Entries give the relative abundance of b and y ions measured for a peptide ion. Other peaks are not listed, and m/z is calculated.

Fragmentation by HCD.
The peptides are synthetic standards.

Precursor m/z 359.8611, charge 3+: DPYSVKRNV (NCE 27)
118.086 13 y1
213.087 11 b2
351.716 98 y6++
388.230 21 y3
433.248 100 y7++
481.775 52 y8++
516.325 24 y4
702.426 32 y6

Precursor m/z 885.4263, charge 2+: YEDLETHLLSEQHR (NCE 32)
175.119 42 y1
293.113 26 b2
312.178 16 y2
408.140 80 b3
440.236 27 y3
510.273 23 y8++
521.224 11 b4
560.797 23 y9++
569.279 16 y4
625.318 11 y10++
650.267 8 b5
656.311 75 y5
681.860 28 y11++
739.373 29 y12++
751.314 7 b6
769.395 100 y6
798.370 1 b13++
803.895 11 y13++
882.479 89 y7
888.373 25 b7
1001.457 27 b8
1019.538 69 y8
1114.542 12 b9
1120.586 65 y9
1201.573 3 b10
1249.628 33 y10
1330.616 4 b11
1362.712 4 y11
1458.675 3 b12
1477.739 10 y12
1595.734 2 b13

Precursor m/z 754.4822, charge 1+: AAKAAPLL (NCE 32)
143.081 4 b2
245.186 5 y2
271.176 23 b3
342.214 42 b4
342.239 16 y3
413.251 100 b5
484.313 1 y5
510.303 5 b6
612.408 7 y6
623.388 10 b7
683.445 1 y7

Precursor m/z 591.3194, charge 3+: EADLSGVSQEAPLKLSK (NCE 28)
147.113 7 y1
201.087 7 b2
234.145 8 y2
316.114 8 b3
343.234 3 y6++
347.229 5 y3
378.753 2 y7++
429.198 1 b4
475.324 3 y4
507.303 3 y9++
516.230 1 b5
550.819 35 y10++
600.353 8 y11++
628.864 60 y12++
672.380 100 y13++
685.461 17 y6
713.365 1 b14++
728.922 15 y14++
756.498 9 y7
786.436 24 y15++
813.423 1 b16++
821.954 5 y16++
885.540 13 y8
1013.599 2 y9
1100.631 6 y10

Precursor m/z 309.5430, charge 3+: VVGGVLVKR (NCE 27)
175.119 20 y1
199.144 7 b2
201.645 1 y3++
258.187 21 y4++
303.214 21 y2
307.721 13 y5++
313.187 4 b4
336.232 17 y6++
364.742 72 y7++
402.282 59 y3
412.255 1 b5
414.277 15 y8++
515.366 100 y4
525.340 1 b6
614.435 9 y5
671.456 16 y6
728.478 51 y7

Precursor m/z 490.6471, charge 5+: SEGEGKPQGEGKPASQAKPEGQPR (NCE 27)
217.082 80 b2
272.172 2 y2
274.103 7 b3
342.177 24 y6++
406.225 2 y7++
422.558 31 y12+++
457.252 7 y4
484.264 9 y14+++
505.773 2 y9++
527.278 4 y15+++
546.285 9 y16+++
549.289 13 y10++
584.807 8 y11++
586.294 5 y5
621.322 88 y18+++
621.978 41 b19+++
633.333 100 y12++
664.020 3 y19+++
683.027 29 y20+++
683.347 87 y6
725.892 5 y14++
784.371 4 b16++
818.924 6 y16++

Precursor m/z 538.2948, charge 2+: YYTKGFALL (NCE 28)
132.102 93 y1
245.186 37 y2
316.223 1 y3
327.134 29 b2
380.687 1 b6++
416.205 11 b7++
428.182 7 b3
456.763 1 y8++
463.292 1 y4
472.747 3 b8++
520.313 2 y5
556.277 2 b4
613.298 2 b5
648.408 11 y6
749.456 91 y7
760.366 10 b6
831.404 100 b7
912.519 23 y8
944.488 46 b8

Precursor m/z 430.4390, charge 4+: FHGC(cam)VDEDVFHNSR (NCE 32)
175.119 28 y1
257.130 50 y4++
262.151 13 y2
285.135 81 b2
330.664 44 y5++
342.156 30 b3
376.194 58 y3
380.198 18 y6++
437.712 26 y7++
502.187 52 b4
513.253 100 y4
559.747 20 y9++
601.255 12 b5
660.321 91 y5
716.282 6 b6
759.390 15 y6
874.417 12 y7

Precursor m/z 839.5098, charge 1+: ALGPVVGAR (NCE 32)
175.119 100 y1
242.150 17 b3
303.178 25 y3
339.203 18 b4
402.246 18 y4
438.271 62 b5
537.340 66 b6
598.367 26 y6
655.389 21 y7

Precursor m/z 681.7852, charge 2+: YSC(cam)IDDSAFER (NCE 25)
175.119 6 y1
251.103 20 b2
304.162 6 y2
411.133 29 b3
420.180 1 y7++
451.230 10 y3
476.722 1 y8++
522.267 9 y4
524.217 6 b4
556.737 60 y9++
600.253 12 y10++
609.299 20 y5
639.244 5 b5
724.326 23 y6
754.271 2 b6
839.353 100 y7
841.303 1 b7
912.340 1 b8
952.437 47 y8
1059.409 1 b9
1112.468 28 y9
1188.451 1 b10
1199.500 15 y10

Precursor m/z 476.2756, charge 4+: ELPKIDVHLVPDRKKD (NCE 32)
134.045 33 y1
243.134 13 b2
262.140 8 y2
273.672 18 y4++
369.880 47 y9+++
379.711 53 y6++
402.903 55 y10+++
429.246 11 y7++
478.940 11 y12+++
485.788 15 y8++
521.639 16 y13+++
546.336 9 y4
553.990 67 y14+++
554.317 83 y9++
603.851 20 y10++
661.363 21 y5
661.365 21 y11++
696.393 10 b6
717.907 32 y12++
758.416 100 y6
781.954 21 y13++
857.484 25 y7
970.568 14 y8

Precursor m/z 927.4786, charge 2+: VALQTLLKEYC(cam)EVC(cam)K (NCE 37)
147.113 22 y1
171.113 56 b2
284.197 24 b3
307.143 100 y2
406.212 15 y3
695.285 27 y5
858.348 31 y6
987.391 23 y7
1115.486 34 y8
1228.570 20 y9
1341.654 19 y10
1442.702 23 y11